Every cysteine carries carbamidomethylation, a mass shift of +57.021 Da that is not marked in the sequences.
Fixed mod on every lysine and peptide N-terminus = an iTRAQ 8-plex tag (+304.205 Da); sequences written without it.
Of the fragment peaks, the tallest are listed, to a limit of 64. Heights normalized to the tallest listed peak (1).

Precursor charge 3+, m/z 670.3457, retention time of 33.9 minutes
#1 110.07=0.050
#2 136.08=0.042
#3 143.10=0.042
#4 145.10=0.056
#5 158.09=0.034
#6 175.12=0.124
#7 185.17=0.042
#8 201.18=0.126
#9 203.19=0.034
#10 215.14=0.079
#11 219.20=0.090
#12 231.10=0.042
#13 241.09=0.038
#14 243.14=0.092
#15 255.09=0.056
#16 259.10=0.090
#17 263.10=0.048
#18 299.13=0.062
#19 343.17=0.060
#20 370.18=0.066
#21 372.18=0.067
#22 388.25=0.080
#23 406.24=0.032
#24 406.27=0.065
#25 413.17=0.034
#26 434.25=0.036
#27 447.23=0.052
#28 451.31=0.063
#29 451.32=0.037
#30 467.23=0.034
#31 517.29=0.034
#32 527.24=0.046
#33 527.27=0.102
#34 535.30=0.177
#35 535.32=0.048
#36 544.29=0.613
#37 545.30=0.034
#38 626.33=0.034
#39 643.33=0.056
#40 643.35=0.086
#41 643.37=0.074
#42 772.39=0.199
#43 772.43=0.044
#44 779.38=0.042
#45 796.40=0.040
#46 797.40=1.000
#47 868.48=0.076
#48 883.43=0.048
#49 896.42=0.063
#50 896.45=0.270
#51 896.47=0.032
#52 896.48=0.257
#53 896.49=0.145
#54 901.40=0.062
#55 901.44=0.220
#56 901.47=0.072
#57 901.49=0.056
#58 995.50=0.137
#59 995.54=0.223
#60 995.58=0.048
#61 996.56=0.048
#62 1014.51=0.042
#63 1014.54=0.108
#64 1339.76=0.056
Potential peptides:
- TEFDVVIEEVPSNAR (0.99)
Modifications: only the fixed ones
Molecular formula: C81[13C]7H141N22[15N]O30
Error: -13.3 ppm
Intensity explained: 54%
Backbone bonds with an ion: 11 of 14
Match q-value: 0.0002
Neutral mass: 2008.015 Da
Ions assigned:
y1-NH3: 158.09
y1: 175.12
internal IE-CO: 215.14
internal IE: 243.14
internal FD: 263.10
y3-NH3: 343.17
b1: 406.27
y4: 447.23
b2-H2O: 517.29
y5-NH3: 527.27
b2: 535.30
y5: 544.29
y6-NH3: 626.33
y6: 643.35
y7: 772.39
b4-H2O: 779.38
b4: 797.40
y8-H2O: 883.43
b5: 896.47
y8: 901.44
b6: 995.54
y9: 1014.51

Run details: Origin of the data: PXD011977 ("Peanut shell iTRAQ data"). Sample from Arachis hypogaea. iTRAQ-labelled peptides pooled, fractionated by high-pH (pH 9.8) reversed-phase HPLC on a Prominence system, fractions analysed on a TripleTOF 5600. The sample: run type: fraction series; material: shell; extract: high-pH reversed-phase peptide fraction; itraq channels: mixed treatment conditions. The proteins were cleaved with trypsin. The measurements were made on TripleTOF 5600.